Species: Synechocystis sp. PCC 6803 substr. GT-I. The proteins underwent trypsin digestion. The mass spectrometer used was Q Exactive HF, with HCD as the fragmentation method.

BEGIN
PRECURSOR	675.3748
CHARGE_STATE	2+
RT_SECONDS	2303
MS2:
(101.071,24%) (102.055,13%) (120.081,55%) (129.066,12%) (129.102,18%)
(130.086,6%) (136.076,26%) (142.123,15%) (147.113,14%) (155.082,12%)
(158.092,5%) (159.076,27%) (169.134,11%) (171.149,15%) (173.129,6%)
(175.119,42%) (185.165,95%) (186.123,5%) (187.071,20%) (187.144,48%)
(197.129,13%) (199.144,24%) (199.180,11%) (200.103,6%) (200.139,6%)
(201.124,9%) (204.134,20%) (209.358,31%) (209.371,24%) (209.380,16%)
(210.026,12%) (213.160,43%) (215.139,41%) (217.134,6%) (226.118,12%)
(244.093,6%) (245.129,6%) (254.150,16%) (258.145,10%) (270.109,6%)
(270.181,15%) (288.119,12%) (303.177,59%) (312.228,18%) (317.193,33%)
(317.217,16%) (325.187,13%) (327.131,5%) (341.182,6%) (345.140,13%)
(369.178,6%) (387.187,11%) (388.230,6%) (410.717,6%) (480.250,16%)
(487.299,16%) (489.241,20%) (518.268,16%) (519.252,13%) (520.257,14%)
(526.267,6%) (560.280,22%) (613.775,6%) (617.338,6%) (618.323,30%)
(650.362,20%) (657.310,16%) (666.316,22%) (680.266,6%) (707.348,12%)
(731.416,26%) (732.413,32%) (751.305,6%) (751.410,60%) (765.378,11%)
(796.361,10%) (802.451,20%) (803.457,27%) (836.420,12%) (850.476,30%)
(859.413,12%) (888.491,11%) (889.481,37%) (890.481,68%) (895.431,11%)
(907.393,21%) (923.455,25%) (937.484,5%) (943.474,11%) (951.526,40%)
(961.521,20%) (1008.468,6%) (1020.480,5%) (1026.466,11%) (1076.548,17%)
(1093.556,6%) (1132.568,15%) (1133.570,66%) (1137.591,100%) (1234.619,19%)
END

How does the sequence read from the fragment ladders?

A neutral mass of 1348.735 Da follows from the precursor at m/z 675.3748 with charge 2+.

y ladder from the C-terminus, baseline water + proton = 19.018:
y1 175.119: +156.101 = R
y3 388.230: +213.111 = maybe G + R, or N + V; order not shown
y4 487.299: +99.069 = V
y5 650.362: +163.063 = Y
y6 751.410: +101.048 = T
y7 850.476: +99.066 = V
y8 951.526: +101.050 = T
y? 1137.591: +186.065 = maybe W, or A + D, or E + G; order not shown
From the last y ion to the intact peptide (MH+): 212.15 = maybe L/I + V; order not shown

The b ladder begins at 1.007 (a proton) and is read from the N-terminus:
b2 213.160: +212.153 = maybe L/I + V; order not shown
b3 270.181: +57.021 = G

From b 270.181, y 951.526 and the neutral mass: 129.04 = E

Together the steps give (212.153 Da)GETVTYV(213.111 Da)R, with each open stretch written as its mass.

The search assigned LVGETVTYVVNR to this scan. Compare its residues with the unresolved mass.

LV accounts for the 212.153 gap (calc. 212.152).
VN accounts for the 213.111 gap (calc. 213.111).
Total: 1348.735 Da calculated, 1348.735 Da from the precursor.

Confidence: 0.99
Peaks accounted for:
* 102.055 = imm E
* 136.076 = imm Y
* 158.092 = y1-NH3
* 175.119 = y1
* 185.165 = a2
* 213.160 = b2
* 270.109 = internal GET-H2O
* 270.181 = b3
* 288.119 = internal GET
* 387.187 = internal VGET
* 388.230 = y3
* 487.299 = y4
* 650.362 = y5
* 751.410 = y6
* 850.476 = y7
* 951.526 = y8
* 1137.591 = y10